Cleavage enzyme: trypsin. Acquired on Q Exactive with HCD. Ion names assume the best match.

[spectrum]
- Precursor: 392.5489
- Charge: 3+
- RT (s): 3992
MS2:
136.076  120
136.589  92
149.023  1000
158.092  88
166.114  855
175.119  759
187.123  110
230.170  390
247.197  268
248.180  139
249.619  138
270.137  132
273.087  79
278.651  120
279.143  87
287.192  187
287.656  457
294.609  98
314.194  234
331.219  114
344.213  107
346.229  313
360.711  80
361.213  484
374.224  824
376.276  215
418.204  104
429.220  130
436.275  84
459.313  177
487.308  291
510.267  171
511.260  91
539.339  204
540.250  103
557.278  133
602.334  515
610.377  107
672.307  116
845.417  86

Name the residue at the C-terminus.
R = arginine.

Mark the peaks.
175.119 → y1
331.219 → y2
166.114 → y2 2+
287.656 → y4 2+
287.192 → b1
374.224 → b2
487.308 → b3
602.334 → b4
845.417 → b6
158.092 → y1-NH3
314.194 → y2-NH3
429.220 → y3-NH3
557.278 → y4-NH3
278.651 → y4-H2O 2+
279.143 → y4-NH3 2+
672.307 → y5-NH3
346.229 → a2
459.313 → a3
230.170 → intact tag

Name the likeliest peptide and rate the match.
[TMT6plex]-GSLDQDRR (0.99)